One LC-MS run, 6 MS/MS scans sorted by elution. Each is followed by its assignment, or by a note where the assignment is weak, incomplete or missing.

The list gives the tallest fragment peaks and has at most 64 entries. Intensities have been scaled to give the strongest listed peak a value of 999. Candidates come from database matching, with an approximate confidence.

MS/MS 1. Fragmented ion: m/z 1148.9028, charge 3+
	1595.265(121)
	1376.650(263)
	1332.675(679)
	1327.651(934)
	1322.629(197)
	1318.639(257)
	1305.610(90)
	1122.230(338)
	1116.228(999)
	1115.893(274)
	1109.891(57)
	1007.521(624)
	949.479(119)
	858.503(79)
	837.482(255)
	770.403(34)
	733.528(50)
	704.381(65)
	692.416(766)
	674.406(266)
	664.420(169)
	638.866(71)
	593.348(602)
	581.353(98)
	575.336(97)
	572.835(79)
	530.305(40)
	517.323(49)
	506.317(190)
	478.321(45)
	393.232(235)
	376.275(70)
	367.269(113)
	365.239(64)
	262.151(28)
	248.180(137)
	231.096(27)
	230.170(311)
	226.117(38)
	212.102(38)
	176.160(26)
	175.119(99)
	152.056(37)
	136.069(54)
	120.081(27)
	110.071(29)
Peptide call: (+229.16)-YLSVPPSPNISTSESRS(+79.97)PPEGDTTLFLSR picked at isotope +1
Probability: 65%
Lower-ranked matches: (+229.16)-YLSVPPS(+79.97)PNISTSESRSPPEGDTTLFLSR picked at isotope +1 - 15%; none of these - 20%
The site of the modification is ambiguous.
Measured neutral mass: 3443.687 Da (M+1 peak)
Identified fragments, assuming the first:
	1595.265(121) (n/a)
	1376.650(263) (y25++)
	1332.675(679) (y12)
	1327.651(934) (y25-H3PO4++)
	1322.629(197) (n/a)
	1318.639(257) (n/a)
	1305.610(90) (n/a)
	1122.230(338) (n/a)
	1116.228(999) (n/a)
	1115.893(274) (n/a)
	1109.891(57) (n/a)
	1007.521(624) (b17-H3PO4++)
	949.479(119) (n/a)
	858.503(79) (n/a)
	837.482(255) (y7)
	770.403(34) (n/a)
	733.528(50) (n/a)
	704.381(65) (n/a)
	692.416(766) (b4)
	674.406(266) (b4-H2O)
	664.420(169) (a4)
	638.866(71) (n/a)
	593.348(602) (b3)
	581.353(98) (n/a)
	575.336(97) (b3-H2O)
	572.835(79) (n/a)
	530.305(40) (n/a)
	517.323(49) (n/a)
	506.317(190) (b2)
	478.321(45) (a2)
	393.232(235) (b1)
	376.275(70) (n/a)
	367.269(113) (n/a)
	365.239(64) (a1)
	262.151(28) (y2)
	248.180(137) (n/a)
	231.096(27) (n/a)
	230.170(311) (whole tag)
	226.117(38) (n/a)
	212.102(38) (internal PN)
	176.160(26) (n/a)
	175.119(99) (y1)
	152.056(37) (n/a)
	136.069(54) (n/a)
	120.081(27) (F immonium)
	110.071(29) (n/a)

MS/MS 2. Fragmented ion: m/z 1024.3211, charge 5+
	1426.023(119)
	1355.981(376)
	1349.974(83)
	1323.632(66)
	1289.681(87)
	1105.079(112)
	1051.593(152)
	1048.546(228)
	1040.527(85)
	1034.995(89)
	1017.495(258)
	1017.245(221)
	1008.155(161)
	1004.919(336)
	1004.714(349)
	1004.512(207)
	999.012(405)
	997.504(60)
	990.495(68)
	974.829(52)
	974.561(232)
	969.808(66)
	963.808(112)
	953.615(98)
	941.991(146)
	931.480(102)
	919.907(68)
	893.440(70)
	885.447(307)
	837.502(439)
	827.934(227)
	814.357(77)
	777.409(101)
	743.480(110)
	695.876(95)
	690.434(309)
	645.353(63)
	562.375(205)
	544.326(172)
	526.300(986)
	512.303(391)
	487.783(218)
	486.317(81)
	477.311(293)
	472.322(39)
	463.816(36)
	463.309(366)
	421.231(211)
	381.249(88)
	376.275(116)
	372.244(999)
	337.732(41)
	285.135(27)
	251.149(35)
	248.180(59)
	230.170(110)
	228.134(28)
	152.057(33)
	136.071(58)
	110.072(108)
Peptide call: (+229.16)-SK(+229.16)S(+79.97)PLPPEEEAK(+229.16)DEEEDQTLVNLDTYTSDLHFQVSK(+229.16) picked at isotope +2
Probability: 85%
Lower-ranked matches: (+229.16)-SK(+229.16)S(+79.97)PLPPEEEAK(+229.16)DEEEDQ(+0.98)TLVNLDTYTSDLHFQVSK(+229.16) picked at isotope +1 - 5%
Deamidation and a 13C precursor both add about 1 Da.
Modifications: a TMT 6/10/11-plex tag on the N-terminus, a TMT 6/10/11-plex tag on K2, phosphorylation on S3, a TMT 6/10/11-plex tag on K12 and a TMT 6/10/11-plex tag on K36
Chemical formula: C210[13C]16H357N48[15N]4O79P
Explained intensity: 67%
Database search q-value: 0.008
Measured neutral mass: 5116.569 Da (M+2 peak)
Identified fragments, assuming the first:
	1426.023(119) (n/a)
	1355.981(376) (n/a)
	1349.974(83) (n/a)
	1323.632(66) (n/a)
	1289.681(87) (n/a)
	1105.079(112) (y17++)
	1051.593(152) (b5)
	1048.546(228) (y16++)
	1040.527(85) (b21+++)
	1034.995(89) (n/a)
	1017.495(258) (n/a)
	1017.245(221) (n/a)
	1008.155(161) (n/a)
	1004.919(336) (n/a)
	1004.714(349) (n/a)
	1004.512(207) (n/a)
	999.012(405) (y15++)
	997.504(60) (n/a)
	990.495(68) (y15-NH3++)
	974.829(52) (n/a)
	974.561(232) (y6)
	969.808(66) (b19+++)
	963.808(112) (n/a)
	953.615(98) (b5-H3PO4)
	941.991(146) (y14++)
	931.480(102) (n/a)
	919.907(68) (n/a)
	893.440(70) (b17+++)
	885.447(307) (y13++)
	837.502(439) (y5)
	827.934(227) (y12++)
	814.357(77) (n/a)
	777.409(101) (y11++)
	743.480(110) (b3-H3PO4)
	695.876(95) (y10++)
	690.434(309) (y4)
	645.353(63) (y9++)
	562.375(205) (y3)
	544.326(172) (y7++)
	526.300(986) (b5++)
	512.303(391) (n/a)
	487.783(218) (y6++)
	486.317(81) (n/a)
	477.311(293) (b5-H3PO4++)
	472.322(39) (n/a)
	463.816(36) (n/a)
	463.309(366) (y2)
	421.231(211) (b3++)
	381.249(88) (n/a)
	376.275(116) (y1)
	372.244(999) (b3-H3PO4++)
	337.732(41) (b2++)
	285.135(27) (internal HF)
	251.149(35) (internal LH)
	248.180(59) (n/a)
	230.170(110) (whole tag)
	228.134(28) (internal NL)
	152.057(33) (n/a)
	136.071(58) (n/a)
	110.072(108) (H immonium)

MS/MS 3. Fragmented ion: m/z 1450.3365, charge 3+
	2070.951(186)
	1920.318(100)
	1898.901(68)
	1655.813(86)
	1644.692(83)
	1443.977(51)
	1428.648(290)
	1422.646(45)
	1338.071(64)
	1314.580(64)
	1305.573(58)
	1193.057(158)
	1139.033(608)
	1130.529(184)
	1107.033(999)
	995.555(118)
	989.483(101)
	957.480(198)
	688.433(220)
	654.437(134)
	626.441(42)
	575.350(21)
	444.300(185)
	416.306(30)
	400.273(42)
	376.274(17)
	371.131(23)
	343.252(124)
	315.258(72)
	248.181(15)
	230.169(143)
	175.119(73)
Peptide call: (+229.16)-LTPLPEDNSMNVDQDGDPSDRM(+15.99)EVQEQEEDISSLIR picked at isotope +2
Probability: 90%
Modifications: a TMT 6/10/11-plex tag on the N-terminus and oxidation on M22
Chemical formula: C175[13C]4H289N48[15N]O72S2
Explained intensity: 78%
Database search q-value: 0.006
Measured neutral mass: 4347.988 Da (M+2 peak)
Identified fragments:
	2070.951(186) (b17)
	1920.318(100) (n/a)
	1898.901(68) (b15)
	1655.813(86) (b13)
	1644.692(83) (n/a)
	1443.977(51) (n/a)
	1428.648(290) (n/a)
	1422.646(45) (n/a)
	1338.071(64) (n/a)
	1314.580(64) (n/a)
	1305.573(58) (n/a)
	1193.057(158) (n/a)
	1139.033(608) (y19++)
	1130.529(184) (y19-NH3++)
	1107.033(999) (y19-CH4SO++)
	995.555(118) (b7)
	989.483(101) (y16++)
	957.480(198) (y16-CH4SO++)
	688.433(220) (y6)
	654.437(134) (b4)
	626.441(42) (a4)
	575.350(21) (y5)
	444.300(185) (b2)
	416.306(30) (a2)
	400.273(42) (n/a)
	376.274(17) (n/a)
	371.131(23) (n/a)
	343.252(124) (b1)
	315.258(72) (a1)
	248.181(15) (n/a)
	230.169(143) (whole tag)
	175.119(73) (y1)

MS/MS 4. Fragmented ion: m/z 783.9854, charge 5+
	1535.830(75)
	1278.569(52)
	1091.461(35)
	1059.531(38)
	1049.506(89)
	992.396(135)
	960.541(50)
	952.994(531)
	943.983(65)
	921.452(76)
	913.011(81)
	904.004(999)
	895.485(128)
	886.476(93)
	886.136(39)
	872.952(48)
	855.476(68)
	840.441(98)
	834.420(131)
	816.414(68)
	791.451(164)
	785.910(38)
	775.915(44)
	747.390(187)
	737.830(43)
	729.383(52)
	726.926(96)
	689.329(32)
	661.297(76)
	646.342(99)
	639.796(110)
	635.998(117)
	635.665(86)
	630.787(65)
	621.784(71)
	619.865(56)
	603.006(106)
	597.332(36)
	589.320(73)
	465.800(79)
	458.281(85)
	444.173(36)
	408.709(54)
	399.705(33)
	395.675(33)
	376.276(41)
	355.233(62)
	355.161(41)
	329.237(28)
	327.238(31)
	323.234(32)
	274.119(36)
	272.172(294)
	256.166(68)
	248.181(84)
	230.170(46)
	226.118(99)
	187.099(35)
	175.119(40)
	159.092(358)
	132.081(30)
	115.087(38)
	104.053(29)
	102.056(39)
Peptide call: (+229.16)-VEMGTSSQNDVDMSWIPQETLNQINK(+229.16)AS(+79.97)PR picked at isotope +2
Probability: 95%
Modifications: a TMT 6/10/11-plex tag on the N-terminus, a TMT 6/10/11-plex tag on K26 and phosphorylation on S28
Chemical formula: C157[13C]8H268N43[15N]2O58PS2
Explained intensity: 70%
Measured neutral mass: 3914.891 Da (M+2 peak)
Identified fragments:
	1535.830(75) (n/a)
	1278.569(52) (b10)
	1091.461(35) (n/a)
	1059.531(38) (n/a)
	1049.506(89) (b8)
	992.396(135) (n/a)
	960.541(50) (y15-H3PO4++)
	952.994(531) (y14++)
	943.983(65) (y14-H2O++)
	921.452(76) (b7)
	913.011(81) (n/a)
	904.004(999) (y14-H3PO4++)
	895.485(128) (n/a)
	886.476(93) (n/a)
	886.136(39) (n/a)
	872.952(48) (n/a)
	855.476(68) (y13-H3PO4++)
	840.441(98) (y12++)
	834.420(131) (b6)
	816.414(68) (b6-H2O)
	791.451(164) (y12-H3PO4++)
	785.910(38) (n/a)
	775.915(44) (y11++)
	747.390(187) (b5)
	737.830(43) (n/a)
	729.383(52) (b5-H2O)
	726.926(96) (y11-H3PO4++)
	689.329(32) (n/a)
	661.297(76) (n/a)
	646.342(99) (b4)
	639.796(110) (n/a)
	635.998(117) (y14+++ M+1)
	635.665(86) (y14+++)
	630.787(65) (n/a)
	621.784(71) (n/a)
	619.865(56) (y9-H3PO4++)
	603.006(106) (n/a)
	597.332(36) (n/a)
	589.320(73) (b3)
	465.800(79) (n/a)
	458.281(85) (b2)
	444.173(36) (internal NDVD)
	408.709(54) (n/a)
	399.705(33) (n/a)
	395.675(33) (n/a)
	376.276(41) (n/a)
	355.233(62) (n/a)
	355.161(41) (internal PQE)
	329.237(28) (b1)
	327.238(31) (n/a)
	323.234(32) (n/a)
	274.119(36) (internal SW)
	272.172(294) (y2)
	256.166(68) (n/a)
	248.181(84) (n/a)
	230.170(46) (whole tag)
	226.118(99) (internal PQ)
	187.099(35) (n/a)
	175.119(40) (y1)
	159.092(358) (W immonium)
	132.081(30) (n/a)
	115.087(38) (n/a)
	104.053(29) (M immonium)
	102.056(39) (E immonium)

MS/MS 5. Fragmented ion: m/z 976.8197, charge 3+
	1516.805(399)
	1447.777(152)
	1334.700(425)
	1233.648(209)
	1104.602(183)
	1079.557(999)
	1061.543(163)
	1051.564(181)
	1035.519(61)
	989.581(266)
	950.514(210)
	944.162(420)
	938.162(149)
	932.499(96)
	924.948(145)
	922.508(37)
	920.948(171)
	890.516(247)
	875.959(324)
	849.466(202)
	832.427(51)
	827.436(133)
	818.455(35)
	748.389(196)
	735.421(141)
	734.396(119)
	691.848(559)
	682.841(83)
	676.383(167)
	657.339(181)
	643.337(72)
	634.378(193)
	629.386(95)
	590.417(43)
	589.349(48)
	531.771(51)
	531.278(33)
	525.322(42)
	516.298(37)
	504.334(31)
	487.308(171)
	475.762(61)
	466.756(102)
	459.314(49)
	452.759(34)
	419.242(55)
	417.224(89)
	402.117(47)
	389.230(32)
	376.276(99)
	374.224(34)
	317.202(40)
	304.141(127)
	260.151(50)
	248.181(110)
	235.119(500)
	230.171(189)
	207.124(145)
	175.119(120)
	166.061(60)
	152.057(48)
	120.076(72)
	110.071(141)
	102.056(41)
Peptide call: (+229.16)-SGLFTNTEPHS(+79.97)ITEDVTISAVMLR picked at isotope +1
Probability: 99%
Modifications: a TMT 6/10/11-plex tag on the N-terminus and phosphorylation on S11
Chemical formula: C121[13C]4H205N31[15N]O44PS
Explained intensity: 77%
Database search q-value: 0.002
Measured neutral mass: 2927.437 Da (M+1 peak)
Identified fragments:
	1516.805(399) (y14-H3PO4)
	1447.777(152) (y13)
	1334.700(425) (y12)
	1233.648(209) (y11)
	1104.602(183) (y10)
	1079.557(999) (b8)
	1061.543(163) (b8-H2O)
	1051.564(181) (a8)
	1035.519(61) (n/a)
	989.581(266) (y9)
	950.514(210) (b7)
	944.162(420) (n/a)
	938.162(149) (n/a)
	932.499(96) (b7-H2O)
	924.948(145) (y16++)
	922.508(37) (n/a)
	920.948(171) (b15-H3PO4++)
	890.516(247) (y8)
	875.959(324) (y16-H3PO4++)
	849.466(202) (b6)
	832.427(51) (n/a)
	827.436(133) (y15-H3PO4++)
	818.455(35) (n/a)
	748.389(196) (b12-H3PO4++)
	735.421(141) (b5)
	734.396(119) (n/a)
	691.848(559) (b11-H3PO4++)
	682.841(83) (n/a)
	676.383(167) (y6)
	657.339(181) (b10++)
	643.337(72) (n/a)
	634.378(193) (b4)
	629.386(95) (n/a)
	590.417(43) (n/a)
	589.349(48) (y5)
	531.771(51) (n/a)
	531.278(33) (n/a)
	525.322(42) (n/a)
	516.298(37) (n/a)
	504.334(31) (n/a)
	487.308(171) (b3)
	475.762(61) (n/a)
	466.756(102) (n/a)
	459.314(49) (a3)
	452.759(34) (n/a)
	419.242(55) (y3)
	417.224(89) (n/a)
	402.117(47) (internal PHS(+79.97))
	389.230(32) (n/a)
	376.276(99) (n/a)
	374.224(34) (b2)
	317.202(40) (b1)
	304.141(127) (n/a)
	260.151(50) (n/a)
	248.181(110) (n/a)
	235.119(500) (internal PH)
	230.171(189) (whole tag)
	207.124(145) (internal PH-CO)
	175.119(120) (y1)
	166.061(60) (n/a)
	152.057(48) (n/a)
	120.076(72) (n/a)
	110.071(141) (H immonium)
	102.056(41) (E immonium)

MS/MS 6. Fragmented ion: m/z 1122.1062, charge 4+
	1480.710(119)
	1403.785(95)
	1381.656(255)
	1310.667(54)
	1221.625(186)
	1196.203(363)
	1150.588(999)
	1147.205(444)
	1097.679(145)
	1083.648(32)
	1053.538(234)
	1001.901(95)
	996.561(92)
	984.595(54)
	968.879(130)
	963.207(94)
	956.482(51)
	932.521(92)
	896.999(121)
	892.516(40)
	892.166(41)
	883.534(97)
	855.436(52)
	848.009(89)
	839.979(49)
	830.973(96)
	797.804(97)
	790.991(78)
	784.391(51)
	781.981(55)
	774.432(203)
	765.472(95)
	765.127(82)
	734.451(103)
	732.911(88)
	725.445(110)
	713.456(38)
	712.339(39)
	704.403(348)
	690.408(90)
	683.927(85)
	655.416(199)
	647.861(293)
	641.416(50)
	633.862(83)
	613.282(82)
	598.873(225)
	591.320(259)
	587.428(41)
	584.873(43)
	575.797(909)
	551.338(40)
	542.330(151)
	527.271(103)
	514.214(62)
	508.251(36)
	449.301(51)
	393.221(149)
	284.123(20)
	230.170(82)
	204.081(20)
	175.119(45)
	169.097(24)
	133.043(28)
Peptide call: [+229.1629]-K[+229.1629]QS[+79.9663]LGELIGTLNAAK[+229.1629]VPADTEVVC[+58.0055]APPTAYIDFAR picked at isotope +1
Probability: 90%
Measured neutral mass: 4484.396 Da (M+1 peak)
Identified fragments:
	1480.710(119) (n/a)
	1403.785(95) (n/a)
	1381.656(255) (n/a)
	1310.667(54) (n/a)
	1221.625(186) (y11)
	1196.203(363) (b16++)
	1150.588(999) (y10)
	1147.205(444) (b16-H3PO4++)
	1097.679(145) (b15-H3PO4++)
	1083.648(32) (b6-H3PO4)
	1053.538(234) (y9)
	1001.901(95) (b22+++)
	996.561(92) (n/a)
	984.595(54) (n/a)
	968.879(130) (b21+++)
	963.207(94) (n/a)
	956.482(51) (y8)
	932.521(92) (b13++)
	896.999(121) (b12++)
	892.516(40) (n/a)
	892.166(41) (n/a)
	883.534(97) (b13-H3PO4++)
	855.436(52) (y7)
	848.009(89) (b12-H3PO4++)
	839.979(49) (b11++)
	830.973(96) (b11-H2O++)
	797.804(97) (b16+++)
	790.991(78) (b11-H3PO4++)
	784.391(51) (y6)
	781.981(55) (n/a)
	774.432(203) (b10-H2O++)
	765.472(95) (n/a)
	765.127(82) (n/a)
	734.451(103) (b10-H3PO4++)
	732.911(88) (b9++)
	725.445(110) (n/a)
	713.456(38) (n/a)
	712.339(39) (n/a)
	704.403(348) (b8++)
	690.408(90) (n/a)
	683.927(85) (b9-H3PO4++)
	655.416(199) (b8-H3PO4++)
	647.861(293) (b7++)
	641.416(50) (n/a)
	633.862(83) (n/a)
	613.282(82) (internal PADTEV)
	598.873(225) (b7-H3PO4++)
	591.320(259) (b6++)
	587.428(41) (b1)
	584.873(43) (n/a)
	575.797(909) (y10++)
	551.338(40) (n/a)
	542.330(151) (b6-H3PO4++)
	527.271(103) (y9++)
	514.214(62) (internal PADTE)
	508.251(36) (y4)
	449.301(51) (b4-H3PO4++)
	393.221(149) (y3)
	284.123(20) (internal PAD)
	230.170(82) (whole tag)
	204.081(20) (n/a)
	175.119(45) (y1)
	169.097(24) (internal PA)
	133.043(28) (n/a)

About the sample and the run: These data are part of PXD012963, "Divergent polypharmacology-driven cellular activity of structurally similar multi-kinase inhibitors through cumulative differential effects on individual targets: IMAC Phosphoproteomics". Sample origin: Homo sapiens. The study compares two structurally related multi-kinase inhibitors, foretinib and cabozantinib, in lung cancer cells to explain their different anticancer activity. This dataset holds IMAC phosphoproteomics of H1155 cells treated with either drug or DMSO in duplicate, with all six samples combined in one TMT 6-plex pool and split into fractions. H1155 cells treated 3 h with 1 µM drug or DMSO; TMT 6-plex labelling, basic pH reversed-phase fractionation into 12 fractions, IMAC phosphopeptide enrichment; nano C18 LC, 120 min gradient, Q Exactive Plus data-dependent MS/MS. Conditions of this sample: strain: NCI-H1155; material: cells; health: lung cancer cell line; dose: 1 µM; time: 3 h; extract: IMAC phosphopeptide enrichment; tmt channels: DMSO vehicle, foretinib, cabozantinib (duplicates each). The peptides come from proteins digested with trypsin.